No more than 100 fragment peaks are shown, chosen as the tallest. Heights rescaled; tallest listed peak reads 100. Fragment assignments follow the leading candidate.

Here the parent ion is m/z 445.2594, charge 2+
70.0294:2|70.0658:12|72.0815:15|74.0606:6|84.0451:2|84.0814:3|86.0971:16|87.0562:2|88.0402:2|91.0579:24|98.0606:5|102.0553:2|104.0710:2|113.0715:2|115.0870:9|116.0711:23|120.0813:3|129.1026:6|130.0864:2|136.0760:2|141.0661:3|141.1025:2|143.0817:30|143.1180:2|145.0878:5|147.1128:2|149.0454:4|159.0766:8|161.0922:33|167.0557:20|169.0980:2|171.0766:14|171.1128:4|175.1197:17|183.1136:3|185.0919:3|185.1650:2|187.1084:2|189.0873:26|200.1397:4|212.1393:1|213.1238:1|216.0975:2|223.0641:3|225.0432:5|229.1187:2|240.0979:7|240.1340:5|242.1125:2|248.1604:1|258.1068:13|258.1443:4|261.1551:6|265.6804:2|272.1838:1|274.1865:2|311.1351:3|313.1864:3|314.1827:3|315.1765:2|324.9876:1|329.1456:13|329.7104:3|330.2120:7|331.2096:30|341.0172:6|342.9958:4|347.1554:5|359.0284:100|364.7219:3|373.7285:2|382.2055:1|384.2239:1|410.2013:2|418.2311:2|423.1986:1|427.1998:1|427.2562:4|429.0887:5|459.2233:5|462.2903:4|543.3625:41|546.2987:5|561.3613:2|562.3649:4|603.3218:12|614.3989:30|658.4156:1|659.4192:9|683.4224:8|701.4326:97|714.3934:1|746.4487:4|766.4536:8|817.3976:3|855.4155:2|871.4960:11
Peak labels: 72.0815 is Imm-V; 74.0606 is Imm-T; 86.0971 is Imm-L/I; 141.0661 is internal-SA-H2O; 143.1180 is internal-AV-CO; 159.0766 is internal-SA; 161.0922 is a2+; 171.0766 is b2-H2O+; 171.1128 is internal-AV; 175.1197 is y1+; 189.0873 is b2+; 240.1340 is internal-SAV-H2O; 258.1068 is b3-H2O+; 258.1443 is internal-SAV; 272.1838 is y5++; 274.1865 is y2+; 314.1827 is y3-NH3+; 329.1456 is b4-H2O+; 331.2096 is y3+; 347.1554 is b4+; 543.3625 is y5+; 614.3989 is y6+; 683.4224 is y7-H2O+; 701.4326 is y7+
Sequence: STSAVIGVR
Confidence: 99%
Alternative assignments: none in contention
Mods: none | Molecular formula: C37H68N12O13 | Calculated mass: 888.5029 Da | Precursor mass error: +1.5 ppm | Explained intensity: 48% | Protein's organism: Homo sapiens | Precursor neutral mass: 888.504 Da | Residues whose order the peaks leave open: S1-T2, V5-I6

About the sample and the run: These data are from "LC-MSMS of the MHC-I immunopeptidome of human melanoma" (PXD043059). Sample source (organism): Homo sapiens. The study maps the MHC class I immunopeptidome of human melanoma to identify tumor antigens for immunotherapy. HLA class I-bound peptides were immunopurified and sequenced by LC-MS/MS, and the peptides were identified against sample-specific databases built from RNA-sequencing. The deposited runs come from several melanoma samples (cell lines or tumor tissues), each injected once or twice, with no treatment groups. Conditions of this sample: extract: MHC class I immunoprecipitated peptides. Prep note: protease digestion skipped. The experiment used orbitrap as its mass spectrometer.